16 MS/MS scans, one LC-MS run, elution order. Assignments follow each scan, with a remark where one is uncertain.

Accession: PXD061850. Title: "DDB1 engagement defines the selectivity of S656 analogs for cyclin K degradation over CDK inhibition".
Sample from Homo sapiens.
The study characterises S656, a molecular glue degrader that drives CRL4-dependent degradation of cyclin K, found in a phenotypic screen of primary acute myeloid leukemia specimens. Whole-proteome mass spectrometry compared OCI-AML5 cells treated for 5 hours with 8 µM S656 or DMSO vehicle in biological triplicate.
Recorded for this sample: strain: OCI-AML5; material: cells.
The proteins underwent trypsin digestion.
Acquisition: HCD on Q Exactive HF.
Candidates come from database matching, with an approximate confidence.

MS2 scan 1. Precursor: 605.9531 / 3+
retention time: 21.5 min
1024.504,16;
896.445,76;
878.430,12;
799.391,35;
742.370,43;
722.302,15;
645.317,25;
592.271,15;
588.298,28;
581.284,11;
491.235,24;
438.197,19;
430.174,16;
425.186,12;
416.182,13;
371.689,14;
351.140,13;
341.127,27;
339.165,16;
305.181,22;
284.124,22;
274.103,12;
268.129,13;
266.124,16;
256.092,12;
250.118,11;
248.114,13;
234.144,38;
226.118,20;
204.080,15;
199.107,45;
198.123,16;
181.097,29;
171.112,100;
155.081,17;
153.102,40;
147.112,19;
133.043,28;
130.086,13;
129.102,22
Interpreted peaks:
147.11,y_1 +K
234.14,y_2 +S
305.18,y_3 +A
588.30,y_6 +PAD
645.32,y_7 +G
742.37,y_8 +P
371.69,y_8^2+
799.39,y_9 +G
896.45,y_10 +P
1024.50,y_12 +GA
581.28,y_13^2+ +H
199.11,b_2 +(+26)-AT
430.17,b_4 +C(cam)A
425.19,b_8^2+
129.10,y_1-H2O
130.09,y_1-NH3
878.43,y_10-H2O
181.10,b_2-H2O
341.13,b_3-H2O
416.18,b_8-H2O^2+
171.11,a_2
155.08,int(PG)
198.12,int(PQ-CO)
226.12,int(PQ)
256.09,int(DAS-H2O)
266.12,int(QH)
274.10,int(DAS)
284.12,int(PAD)
438.20,int(PGPAD)
491.24,int(PQHGA)
133.04,C(cam) immonium
Possible identities:
1. (+26)-ATC(cam)APQHGAPGPGPADASK - 90%
PTMs: an acetaldehyde adduct on the N-terminus and carbamidomethylation on C3
Backbone bonds with an ion: 13 of 18

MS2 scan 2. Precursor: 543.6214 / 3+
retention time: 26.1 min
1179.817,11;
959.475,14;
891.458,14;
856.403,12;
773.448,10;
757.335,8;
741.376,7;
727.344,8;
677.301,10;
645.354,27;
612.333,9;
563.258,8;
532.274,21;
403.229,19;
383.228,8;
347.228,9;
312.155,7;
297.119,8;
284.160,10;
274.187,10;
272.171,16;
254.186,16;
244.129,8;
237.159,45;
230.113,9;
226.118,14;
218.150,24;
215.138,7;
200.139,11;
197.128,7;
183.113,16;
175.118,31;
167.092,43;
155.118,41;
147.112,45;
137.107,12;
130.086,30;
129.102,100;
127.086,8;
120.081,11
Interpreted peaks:
147.11,y_1 +K
218.15,y_2 +A
403.23,y_5 +GGA
532.27,y_6 +E
645.35,y_7 +L
773.45,y_8 +K
254.19,b_2 +(+26)-VK
383.23,b_3 +E
612.33,b_5 +TQ
741.38,b_6 +E
856.40,b_7 +D
129.10,y_1-H2O
130.09,y_1-NH3
200.14,y_2-H2O
237.16,b_2-NH3
183.11,b_3-H2O^2+
230.11,int(TQ)
244.13,int(DK)
Possible identities:
1. (+26)-VKETQEDKLEGGAAK - 85%
PTMs: an acetaldehyde adduct on the N-terminus
Backbone bonds with an ion: 10 of 14

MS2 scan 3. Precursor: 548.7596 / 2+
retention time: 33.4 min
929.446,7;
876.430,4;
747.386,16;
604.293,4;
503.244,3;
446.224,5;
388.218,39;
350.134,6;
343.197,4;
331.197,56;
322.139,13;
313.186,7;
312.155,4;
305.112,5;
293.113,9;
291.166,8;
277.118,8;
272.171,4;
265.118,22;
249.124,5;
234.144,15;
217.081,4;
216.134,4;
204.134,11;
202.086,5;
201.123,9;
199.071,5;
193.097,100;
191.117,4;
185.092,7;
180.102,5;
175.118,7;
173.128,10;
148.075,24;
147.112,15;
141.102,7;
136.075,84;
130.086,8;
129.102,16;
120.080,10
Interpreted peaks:
147.11,y_1 +K
234.14,y_2 +S
331.20,y_3 +P
446.22,y_4 +D
747.39,y_7 +SLT
876.43,y_8 +E
350.13,b_2 +(cam)-YE
129.10,y_1-H2O
130.09,y_1-NH3
216.13,y_2-H2O
313.19,y_3-H2O
193.10,a_1
322.14,a_2
173.13,int(SL-CO)
185.09,int(PS)
199.07,int(ES-H2O)
201.12,int(SL)
217.08,int(ES)
136.08,Y immonium
Possible identities:
1. (cam)-YESLTDPSK - 75%

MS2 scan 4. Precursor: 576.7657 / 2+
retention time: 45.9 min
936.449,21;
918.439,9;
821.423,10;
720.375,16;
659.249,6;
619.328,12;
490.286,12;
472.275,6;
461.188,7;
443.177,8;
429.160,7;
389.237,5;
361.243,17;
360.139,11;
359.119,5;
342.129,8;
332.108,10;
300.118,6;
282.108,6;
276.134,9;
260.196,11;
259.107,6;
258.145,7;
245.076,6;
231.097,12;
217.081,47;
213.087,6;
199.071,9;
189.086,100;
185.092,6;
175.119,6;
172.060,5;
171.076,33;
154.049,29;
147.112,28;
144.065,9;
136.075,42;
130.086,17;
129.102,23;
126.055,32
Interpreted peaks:
147.11,y_1 +K
260.20,y_2 +L
361.24,y_3 +T
490.29,y_4 +E
619.33,y_5 +E
720.38,y_6 +T
821.42,y_7 +T
936.45,y_8 +D
217.08,b_2 +SE
332.11,b_3 +D
129.10,y_1-H2O
130.09,y_1-NH3
472.28,y_4-H2O
918.44,y_8-H2O
199.07,b_2-H2O
189.09,a_2
213.09,int(TE-H2O)
231.10,int(TE)
245.08,int(ED)
342.13,int(TEE-H2O)
360.14,int(TEE)
461.19,int(TTEE)
Possible identities:
1. SEDTTEETLK - 99%
PTMs: none
Backbone bonds with an ion: 8 of 9

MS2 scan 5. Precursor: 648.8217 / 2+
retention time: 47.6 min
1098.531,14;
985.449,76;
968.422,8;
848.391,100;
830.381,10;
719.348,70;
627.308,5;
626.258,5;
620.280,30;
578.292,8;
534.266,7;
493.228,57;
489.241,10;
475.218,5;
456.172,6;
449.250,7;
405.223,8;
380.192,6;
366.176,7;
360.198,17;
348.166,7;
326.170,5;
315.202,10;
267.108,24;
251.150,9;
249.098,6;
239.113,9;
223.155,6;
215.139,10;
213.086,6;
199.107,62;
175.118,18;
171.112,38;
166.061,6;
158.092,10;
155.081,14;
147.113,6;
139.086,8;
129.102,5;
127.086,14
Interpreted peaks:
175.12,y_1 +R
360.20,y_3 +QG
489.24,y_4 +E
620.28,y_5 +M
719.35,y_6 +V
848.39,y_7 +E
985.45,y_8 +H
493.23,y_8^2+
1098.53,y_9 +I
199.11,b_2 +(+26)-TA
449.25,b_4 +IH
578.29,b_5 +E
158.09,y_1-NH3
830.38,y_7-H2O
968.42,y_8-NH3
171.11,a_2
223.16,int(IH-CO)
239.11,int(HE-CO)
249.10,int(HE-H2O)
251.15,int(IH)
267.11,int(HE)
348.17,int(HEV-H2O)
366.18,int(HEV)
380.19,int(IHE)
Possible identities:
1. (+26)-TAIHEVMEQGR - 85%
PTMs: an acetaldehyde adduct on the N-terminus
Backbone bonds with an ion: 8 of 10

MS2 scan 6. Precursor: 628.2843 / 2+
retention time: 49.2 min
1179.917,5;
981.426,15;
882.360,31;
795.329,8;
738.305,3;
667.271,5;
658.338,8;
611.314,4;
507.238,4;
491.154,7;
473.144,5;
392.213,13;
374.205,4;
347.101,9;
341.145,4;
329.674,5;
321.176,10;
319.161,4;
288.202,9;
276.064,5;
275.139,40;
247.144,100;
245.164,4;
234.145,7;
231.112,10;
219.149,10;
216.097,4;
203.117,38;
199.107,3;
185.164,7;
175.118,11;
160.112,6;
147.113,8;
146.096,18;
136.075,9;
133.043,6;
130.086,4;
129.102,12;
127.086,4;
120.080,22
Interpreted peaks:
147.11,y_1 +K
234.15,y_2 +S
321.18,y_3 +S
392.21,y_4 +A
507.24,y_5 +D
667.27,y_6 +C(cam)
738.31,y_7 +A
795.33,y_8 +G
882.36,y_9 +S
981.43,y_10 +V
275.14,b_2 +(+26)-TF
374.21,b_3 +V
129.10,y_1-H2O
130.09,y_1-NH3
247.14,a_2
216.10,int(SGA)
276.06,int(C(cam)D)
347.10,int(AC(cam)D)
120.08,F immonium
133.04,C(cam) immonium
Possible identities:
1. (+26)-TFVSGAC(cam)DASSK - 75%

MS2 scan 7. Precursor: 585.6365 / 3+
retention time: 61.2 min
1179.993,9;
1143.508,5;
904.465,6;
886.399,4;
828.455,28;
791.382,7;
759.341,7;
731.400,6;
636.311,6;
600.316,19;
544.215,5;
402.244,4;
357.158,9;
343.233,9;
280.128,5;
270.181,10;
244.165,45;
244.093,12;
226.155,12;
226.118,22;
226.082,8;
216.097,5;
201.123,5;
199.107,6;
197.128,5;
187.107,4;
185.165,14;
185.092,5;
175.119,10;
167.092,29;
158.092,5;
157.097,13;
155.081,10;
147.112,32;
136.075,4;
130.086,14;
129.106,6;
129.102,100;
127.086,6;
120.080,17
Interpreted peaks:
147.11,y_1 +K
244.17,y_2 +P
600.32,y_5 +PQM
636.31,y_10^2+
157.10,b_2 +GV
270.18,b_3 +I
130.09,y_1-NH3
226.16,y_2-H2O
791.38,y_13-NH3^2+
129.10,a_2
226.12,int(PQ)
357.16,int(PQM)
544.22,int(DFSH(cam))
120.08,F immonium
Possible identities:
1. GVIVDKDFSH(cam)PQMPK - 65%

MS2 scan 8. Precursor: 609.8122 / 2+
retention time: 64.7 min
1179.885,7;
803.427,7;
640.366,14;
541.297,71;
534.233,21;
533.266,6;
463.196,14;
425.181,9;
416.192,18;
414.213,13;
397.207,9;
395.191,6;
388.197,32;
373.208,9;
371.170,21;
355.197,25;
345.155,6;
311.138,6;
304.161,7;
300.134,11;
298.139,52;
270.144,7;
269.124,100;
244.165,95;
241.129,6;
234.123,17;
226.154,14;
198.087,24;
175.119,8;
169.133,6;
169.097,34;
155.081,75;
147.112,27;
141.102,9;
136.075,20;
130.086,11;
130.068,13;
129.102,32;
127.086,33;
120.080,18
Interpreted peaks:
147.11,y_1 +K
244.17,y_2 +P
373.21,y_3 +E
541.30,y_5 +PA
640.37,y_6 +V
803.43,y_7 +Y
155.08,b_2 +(+26)-AG
269.12,b_3 +N
416.19,b_4 +F
129.10,y_1-H2O
130.09,y_1-NH3
226.15,y_2-H2O
355.20,y_3-H2O
127.09,a_2
241.13,a_3
388.20,a_4
141.10,int(PA-CO)
169.10,int(PA)
298.14,int(PAE)
311.14,int(FY)
395.19,int(PAEP)
397.21,int(VPAE)
425.18,int(NFY)
120.08,F immonium
136.08,Y immonium
Possible identities:
1. (+26)-AGNFYVPAEPK - 90%
PTMs: an acetaldehyde adduct on the N-terminus
Backbone bonds with an ion: 8 of 10

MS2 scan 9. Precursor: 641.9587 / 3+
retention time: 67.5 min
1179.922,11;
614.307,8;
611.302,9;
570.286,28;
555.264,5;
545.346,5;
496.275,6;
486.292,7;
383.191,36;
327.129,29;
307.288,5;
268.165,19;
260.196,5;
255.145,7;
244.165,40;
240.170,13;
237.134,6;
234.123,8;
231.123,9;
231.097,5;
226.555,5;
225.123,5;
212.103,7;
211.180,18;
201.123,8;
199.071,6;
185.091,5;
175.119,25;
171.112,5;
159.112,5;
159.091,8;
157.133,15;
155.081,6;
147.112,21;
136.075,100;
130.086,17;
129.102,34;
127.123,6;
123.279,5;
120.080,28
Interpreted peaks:
147.11,y_1 +K
244.17,y_2 +P
570.29,y_5 +PND
268.17,b_2 +(+26)-LQ
383.19,b_3 +D
496.28,b_4 +L
611.30,b_5 +D
129.10,y_1-H2O
130.09,y_1-NH3
240.17,a_2
212.10,int(PN)
327.13,int(PND)
136.08,Y immonium
Possible identities:
1. (+26)-LQDLDTDYGSGYPNDPK - 40%

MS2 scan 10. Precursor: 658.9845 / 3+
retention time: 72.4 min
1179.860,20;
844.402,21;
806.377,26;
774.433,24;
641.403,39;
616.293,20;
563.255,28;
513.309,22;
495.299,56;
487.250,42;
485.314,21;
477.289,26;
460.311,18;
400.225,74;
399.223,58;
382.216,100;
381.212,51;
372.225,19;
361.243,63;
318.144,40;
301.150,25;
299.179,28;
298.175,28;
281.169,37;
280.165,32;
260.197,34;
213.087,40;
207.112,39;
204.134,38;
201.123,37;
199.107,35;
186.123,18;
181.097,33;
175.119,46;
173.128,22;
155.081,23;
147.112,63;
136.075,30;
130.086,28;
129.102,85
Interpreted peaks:
147.11,y_1 +K
204.13,y_2 +G
487.25,y_5 +GPE
616.29,y_6 +E
844.40,y_8 +DI
155.08,b_2 +GP
563.26,b_5 +H(cam)VD
806.38,b_8 +VSG
129.10,y_1-H2O
130.09,y_1-NH3
186.12,y_2-H2O
Possible identities:
1. GPH(cam)VDVSGPDIDIEGPEGK - 30%
2. (cam)-GPHVDVSGPDIDIEGPEGK - 5%
Same sequence; the site is what is uncertain.

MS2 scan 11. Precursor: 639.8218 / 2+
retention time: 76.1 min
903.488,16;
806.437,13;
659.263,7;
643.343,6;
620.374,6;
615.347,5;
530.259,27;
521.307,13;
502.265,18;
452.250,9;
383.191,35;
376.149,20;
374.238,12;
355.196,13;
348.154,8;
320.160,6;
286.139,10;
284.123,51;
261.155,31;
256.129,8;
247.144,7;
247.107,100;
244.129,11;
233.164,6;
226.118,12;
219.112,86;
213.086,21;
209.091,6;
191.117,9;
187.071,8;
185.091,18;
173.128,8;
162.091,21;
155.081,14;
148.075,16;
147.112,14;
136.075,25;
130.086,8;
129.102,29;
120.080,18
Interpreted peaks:
147.11,y_1 +K
261.16,y_2 +N
374.24,y_3 +I
521.31,y_4 +F
620.37,y_5 +V
806.44,y_7 +GE
903.49,y_8 +P
452.25,y_8^2+
247.11,b_2 +(+26)-YG
376.15,b_3 +E
659.26,b_6 +PGE
129.10,y_1-H2O
130.09,y_1-NH3
244.13,y_2-NH3
162.09,a_1
219.11,a_2
348.15,a_3
155.08,int(PG)
187.07,int(GE)
247.14,int(VF)
284.12,int(GEP)
286.14,int(GEV)
383.19,int(PGEV)
530.26,int(PGEVF)
643.34,int(PGEVFI)
120.08,F immonium
136.08,Y immonium
Possible identities:
1. (+26)-YGEPGEVFINK - 85%
PTMs: an acetaldehyde adduct on the N-terminus
Backbone bonds with an ion: 8 of 10

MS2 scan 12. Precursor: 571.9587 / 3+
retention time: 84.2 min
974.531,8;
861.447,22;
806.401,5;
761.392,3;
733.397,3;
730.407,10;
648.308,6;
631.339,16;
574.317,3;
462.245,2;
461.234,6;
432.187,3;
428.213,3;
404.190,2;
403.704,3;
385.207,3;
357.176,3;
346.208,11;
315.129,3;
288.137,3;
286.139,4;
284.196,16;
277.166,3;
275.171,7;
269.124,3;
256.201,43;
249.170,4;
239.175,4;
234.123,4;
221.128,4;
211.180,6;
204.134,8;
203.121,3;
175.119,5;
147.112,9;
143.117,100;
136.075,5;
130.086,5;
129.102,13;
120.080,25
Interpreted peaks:
147.11,y_1 +K
806.40,y_7
403.70,y_7^2+
277.17,b_2 +(+26)-LH
462.25,b_4 +GQ
648.31,b_6 +EG
761.39,b_7 +L
129.10,y_1-H2O
130.09,y_1-NH3
249.17,a_2
733.40,a_7
120.08,F immonium
136.08,Y immonium
Possible identities:
1. (+26)-LHGQEGLFPGNYVEK - 40%

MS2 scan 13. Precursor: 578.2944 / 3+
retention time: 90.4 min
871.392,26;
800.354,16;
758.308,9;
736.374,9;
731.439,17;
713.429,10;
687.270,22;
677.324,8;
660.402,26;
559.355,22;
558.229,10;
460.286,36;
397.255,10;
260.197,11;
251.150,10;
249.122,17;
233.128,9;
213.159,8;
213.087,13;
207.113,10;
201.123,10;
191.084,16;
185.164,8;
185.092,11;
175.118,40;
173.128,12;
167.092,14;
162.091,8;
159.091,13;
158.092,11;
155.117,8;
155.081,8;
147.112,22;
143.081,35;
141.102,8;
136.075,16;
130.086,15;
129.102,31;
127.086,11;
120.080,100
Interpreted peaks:
175.12,y_1 +R
460.29,y_4 +TAL
559.36,y_5 +V
660.40,y_6 +T
731.44,y_7 +A
558.23,b_4
687.27,b_5 +E
800.35,b_6 +I
871.39,b_7 +A
158.09,y_1-NH3
713.43,y_7-H2O
173.13,int(TV-CO)
201.12,int(TV)
120.08,F immonium
Possible identities:
1. (cam)-FSHEEIAMATVTALR - 40%
2. FSH(cam)EEIAMATVTALR - 30%
Same sequence; the site is what is uncertain.

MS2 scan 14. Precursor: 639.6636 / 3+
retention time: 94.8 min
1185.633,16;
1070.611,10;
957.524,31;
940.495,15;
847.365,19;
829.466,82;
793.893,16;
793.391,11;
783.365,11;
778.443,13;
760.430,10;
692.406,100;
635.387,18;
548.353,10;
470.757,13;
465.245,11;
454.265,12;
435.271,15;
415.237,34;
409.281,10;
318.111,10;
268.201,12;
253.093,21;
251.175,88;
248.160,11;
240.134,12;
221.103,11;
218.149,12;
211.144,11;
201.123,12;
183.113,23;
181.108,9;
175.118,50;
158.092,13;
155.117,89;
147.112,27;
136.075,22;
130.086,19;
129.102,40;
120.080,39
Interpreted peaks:
175.12,y_1 +R
435.27,y_3 +FL
548.35,y_4 +L
635.39,y_5 +S
692.41,y_6 +G
829.47,y_7 +H
415.24,y_7^2+
957.52,y_8 +Q
1070.61,y_9 +L
1185.63,y_10 +D
268.20,b_2 +(+26)-LK
454.27,b_4 +GE
847.37,b_7 +M(ox)MD
158.09,y_1-NH3
940.50,y_8-NH3
470.76,y_8-NH3^2+
251.18,b_2-NH3
783.37,b_7-CH4SO
183.11,int(SL-H2O)
201.12,int(SL)
120.08,F immonium
Possible identities:
1. (+26)-LKGEM(ox)MDLQHGSLFLR - 50%
2. (+26)-LKGEMM(ox)DLQHGSLFLR - 35%
Same sequence; the site is what is uncertain.

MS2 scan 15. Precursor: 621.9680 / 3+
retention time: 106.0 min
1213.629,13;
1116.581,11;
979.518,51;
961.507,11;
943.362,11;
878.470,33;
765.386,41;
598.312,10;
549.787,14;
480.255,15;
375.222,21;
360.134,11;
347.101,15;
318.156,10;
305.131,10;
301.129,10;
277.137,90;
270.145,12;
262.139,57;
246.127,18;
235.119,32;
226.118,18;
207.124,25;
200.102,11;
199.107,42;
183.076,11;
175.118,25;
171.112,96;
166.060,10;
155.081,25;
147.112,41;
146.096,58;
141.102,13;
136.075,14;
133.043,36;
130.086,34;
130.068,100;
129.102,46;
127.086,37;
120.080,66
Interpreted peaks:
147.11,y_1 +K
262.14,y_2 +D
375.22,y_3 +L
199.11,b_2 +(+26)-TA
270.15,b_3 +A
129.10,y_1-H2O
130.09,y_1-NH3
171.11,a_2
360.13,int(AQC(cam))
120.08,F immonium
133.04,C(cam) immonium
136.08,Y immonium
Possible identities:
1. (+26)-TAAQC(cam)LEHYEFLLDK - 35%

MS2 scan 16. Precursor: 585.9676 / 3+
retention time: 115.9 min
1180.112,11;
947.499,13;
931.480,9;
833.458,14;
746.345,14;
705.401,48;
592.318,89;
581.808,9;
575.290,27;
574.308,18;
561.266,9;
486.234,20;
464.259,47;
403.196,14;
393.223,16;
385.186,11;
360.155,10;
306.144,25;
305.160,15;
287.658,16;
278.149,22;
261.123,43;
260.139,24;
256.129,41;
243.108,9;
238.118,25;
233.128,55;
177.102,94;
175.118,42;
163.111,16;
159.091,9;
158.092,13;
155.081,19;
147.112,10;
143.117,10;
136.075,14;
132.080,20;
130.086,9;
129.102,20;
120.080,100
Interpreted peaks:
175.12,y_1 +R
393.22,y_3 +AF
464.26,y_4 +A
592.32,y_5 +Q
705.40,y_6 +I
833.46,y_7 +Q
947.50,y_8 +N
306.14,b_2 +(cam)-FT
403.20,b_3 +P
561.27,b_5 +GT
158.09,y_1-NH3
305.16,y_2-NH3
575.29,y_5-NH3
385.19,b_3-H2O
177.10,a_1
278.15,a_2
155.08,int(PG)
238.12,int(TPG-H2O)
243.11,int(NQ)
256.13,int(TPG)
120.08,F immonium
Possible identities:
1. (cam)-FTPGTFTNQIQAAFR - 70%